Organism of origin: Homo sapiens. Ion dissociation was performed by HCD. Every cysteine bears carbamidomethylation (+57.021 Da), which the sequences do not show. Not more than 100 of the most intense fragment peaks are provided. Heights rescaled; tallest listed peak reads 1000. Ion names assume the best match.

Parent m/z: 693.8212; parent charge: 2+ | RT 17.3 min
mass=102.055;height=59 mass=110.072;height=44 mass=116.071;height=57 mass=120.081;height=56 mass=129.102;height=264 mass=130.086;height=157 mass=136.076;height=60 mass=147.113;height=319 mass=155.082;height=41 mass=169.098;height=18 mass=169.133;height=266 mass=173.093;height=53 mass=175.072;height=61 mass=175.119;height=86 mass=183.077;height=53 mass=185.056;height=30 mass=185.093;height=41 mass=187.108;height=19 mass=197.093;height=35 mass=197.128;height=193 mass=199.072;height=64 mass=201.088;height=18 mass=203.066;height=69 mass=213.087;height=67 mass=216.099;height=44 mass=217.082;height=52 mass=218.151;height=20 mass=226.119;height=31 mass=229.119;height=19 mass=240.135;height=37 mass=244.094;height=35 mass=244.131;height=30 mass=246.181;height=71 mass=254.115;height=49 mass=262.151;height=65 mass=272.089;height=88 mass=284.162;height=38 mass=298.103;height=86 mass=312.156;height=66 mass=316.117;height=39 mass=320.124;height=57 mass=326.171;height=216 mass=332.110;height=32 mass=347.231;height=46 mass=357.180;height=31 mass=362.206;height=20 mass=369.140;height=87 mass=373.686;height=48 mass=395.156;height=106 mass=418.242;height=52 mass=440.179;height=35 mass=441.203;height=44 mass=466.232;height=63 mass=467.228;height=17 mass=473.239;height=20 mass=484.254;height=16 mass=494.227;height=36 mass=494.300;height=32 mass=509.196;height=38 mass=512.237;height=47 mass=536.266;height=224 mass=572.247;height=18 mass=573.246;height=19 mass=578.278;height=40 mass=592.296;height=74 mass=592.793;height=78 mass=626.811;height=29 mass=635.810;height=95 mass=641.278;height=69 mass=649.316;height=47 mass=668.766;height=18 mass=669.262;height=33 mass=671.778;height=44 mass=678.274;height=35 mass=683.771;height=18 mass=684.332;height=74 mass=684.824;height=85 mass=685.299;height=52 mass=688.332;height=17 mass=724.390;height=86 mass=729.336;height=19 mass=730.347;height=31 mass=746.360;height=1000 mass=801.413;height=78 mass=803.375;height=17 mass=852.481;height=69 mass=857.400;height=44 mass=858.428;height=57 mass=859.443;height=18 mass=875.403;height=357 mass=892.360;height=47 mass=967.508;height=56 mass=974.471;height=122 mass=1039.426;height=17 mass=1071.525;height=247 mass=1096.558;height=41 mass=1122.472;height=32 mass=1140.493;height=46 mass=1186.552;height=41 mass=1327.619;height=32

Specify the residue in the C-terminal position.
Arginine (R).

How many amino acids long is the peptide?
13 residues in total.

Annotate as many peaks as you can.
102.055 = a1 | 169.098 = internal PA | 169.133 = internal PV-CO | 173.093 = a2 | 175.119 = y1 | 183.077 = b2-H2O | 185.093 = internal DP-CO | 187.108 = internal VS | 197.128 = internal PV | 201.088 = b2 | 213.087 = internal DP | 226.119 = internal GVS-H2O | 229.119 = internal VE | 244.131 = internal GVS | 262.151 = y2 | 298.103 = b3-H2O | 312.156 = internal DPV | 316.117 = b3 | 326.171 = internal PVE | 373.686 = y7^2 | 395.156 = b4-H2O | 418.242 = y4 | 494.227 = b5-H2O | 512.237 = b5 | 536.266 = y10^2 | 572.247 = internal PACGVS | 578.278 = y5 | 641.278 = b6 | 649.316 = y6 | 685.299 = prec-NH3^2 | 729.336 = y7-NH3 | 746.360 = y7 | 857.400 = y8-H2O | 875.403 = y8 | 974.471 = y9 | 1071.525 = y10 | 1186.552 = y11

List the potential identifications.
1. EADPVEPACGVSR | 0.99

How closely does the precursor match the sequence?
With a calculated m/z of 693.8195, the error comes to +2.4 ppm.